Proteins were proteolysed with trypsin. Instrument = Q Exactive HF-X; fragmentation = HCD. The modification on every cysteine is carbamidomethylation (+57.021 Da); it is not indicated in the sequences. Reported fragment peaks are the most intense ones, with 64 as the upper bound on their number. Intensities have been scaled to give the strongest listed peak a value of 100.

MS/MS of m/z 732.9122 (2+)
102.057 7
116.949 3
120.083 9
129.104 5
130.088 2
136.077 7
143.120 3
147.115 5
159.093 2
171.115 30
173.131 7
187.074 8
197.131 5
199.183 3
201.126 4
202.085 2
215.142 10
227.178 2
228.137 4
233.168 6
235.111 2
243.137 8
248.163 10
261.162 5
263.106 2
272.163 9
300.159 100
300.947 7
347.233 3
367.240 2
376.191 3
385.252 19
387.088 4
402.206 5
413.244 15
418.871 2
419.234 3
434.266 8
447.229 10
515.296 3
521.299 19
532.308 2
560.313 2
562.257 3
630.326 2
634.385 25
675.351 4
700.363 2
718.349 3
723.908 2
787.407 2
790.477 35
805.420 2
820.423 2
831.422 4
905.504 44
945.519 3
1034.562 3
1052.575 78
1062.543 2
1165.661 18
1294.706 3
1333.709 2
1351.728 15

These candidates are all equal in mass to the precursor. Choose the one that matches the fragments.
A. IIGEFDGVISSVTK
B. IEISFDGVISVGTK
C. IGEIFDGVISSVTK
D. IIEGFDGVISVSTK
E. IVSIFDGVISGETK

Answer: C
b and y ions matched in the spectrum: 14 for A, 4 for B, 16 for C, 13 for D and 3 for E.

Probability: 99%
Explained peaks: y1 (147.12), y2 (248.16), y3 (347.23), y4 (434.27), y5 (521.30), y6 (634.39), y8 (790.48), y9 (905.50), y10 (1052.58), y11 (1165.66), y12 (1294.71), y13 (1351.73), b2 (171.12), b3 (300.16), b4 (413.24), b5 (560.31), y1-H2O (129.10), y1-NH3 (130.09), y10-H2O (1034.56), y13-H2O (1333.71), a2 (143.12), a3 (272.16), a4 (385.25), precursor-H2O++ (723.91), int IS-CO (173.13), int GE (187.07), int IS (201.13), int EI-CO (215.14), int IF-CO (233.17), int FD-CO (235.11), int EI (243.14), int IF (261.16), int FD (263.11), int IFD (376.19), int GEIF (447.23), imm(E) (102.06), imm(F) (120.08)